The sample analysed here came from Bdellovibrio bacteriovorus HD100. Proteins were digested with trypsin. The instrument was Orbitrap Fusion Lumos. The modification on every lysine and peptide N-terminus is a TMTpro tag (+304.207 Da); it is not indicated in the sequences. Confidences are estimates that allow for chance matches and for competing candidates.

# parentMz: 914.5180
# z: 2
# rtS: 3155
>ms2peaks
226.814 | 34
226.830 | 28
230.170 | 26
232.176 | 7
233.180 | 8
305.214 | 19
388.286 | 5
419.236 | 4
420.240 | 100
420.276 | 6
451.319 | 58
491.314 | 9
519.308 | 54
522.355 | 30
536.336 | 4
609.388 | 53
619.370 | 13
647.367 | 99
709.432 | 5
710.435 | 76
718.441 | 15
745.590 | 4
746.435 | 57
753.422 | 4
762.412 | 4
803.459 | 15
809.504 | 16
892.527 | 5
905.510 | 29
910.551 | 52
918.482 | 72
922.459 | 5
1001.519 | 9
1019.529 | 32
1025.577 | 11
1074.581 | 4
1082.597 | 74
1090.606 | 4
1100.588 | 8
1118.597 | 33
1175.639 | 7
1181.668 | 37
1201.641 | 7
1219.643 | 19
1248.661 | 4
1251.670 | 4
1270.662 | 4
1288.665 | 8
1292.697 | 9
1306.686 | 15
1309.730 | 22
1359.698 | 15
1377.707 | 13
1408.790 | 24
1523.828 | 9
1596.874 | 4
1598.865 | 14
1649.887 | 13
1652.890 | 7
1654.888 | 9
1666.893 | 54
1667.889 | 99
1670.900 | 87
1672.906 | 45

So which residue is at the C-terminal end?
It is lysine (K).

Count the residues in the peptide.
12 residues long.

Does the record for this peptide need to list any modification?
No, none.

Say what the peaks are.
305.214 cleaved tag
420.240 b1
451.319 y1
491.314 a2
519.308 b2
522.355 y2
609.388 y3
619.370 a3
647.367 b3
710.435 y4
718.441 a4
746.435 b4
803.459 b5
809.504 y5
905.510 precursor-H2O^2+
910.551 y6
918.482 b6
1001.519 b7-H2O
1019.529 b7
1025.577 y7
1082.597 y8
1090.606 a8
1100.588 b8-H2O
1118.597 b8
1181.668 y9
1201.641 b9-H2O
1219.643 b9
1288.665 b10-H2O
1292.697 y10-NH3
1306.686 b10
1309.730 y10
1359.698 b11-H2O
1377.707 b11
1408.790 y11

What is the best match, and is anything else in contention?
DVQVGDTVTSAK 0.99

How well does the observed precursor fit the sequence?
Referenced to the computed m/z of 914.5190, the error is -1.1 ppm.

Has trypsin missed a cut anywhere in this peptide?
None.

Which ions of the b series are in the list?
b1, b2, b3, b4, b5, b6, b7, b8, b9, b10 and b11.

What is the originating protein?
Elongation factor 4 (lepA, P60930), residues 269 to 280.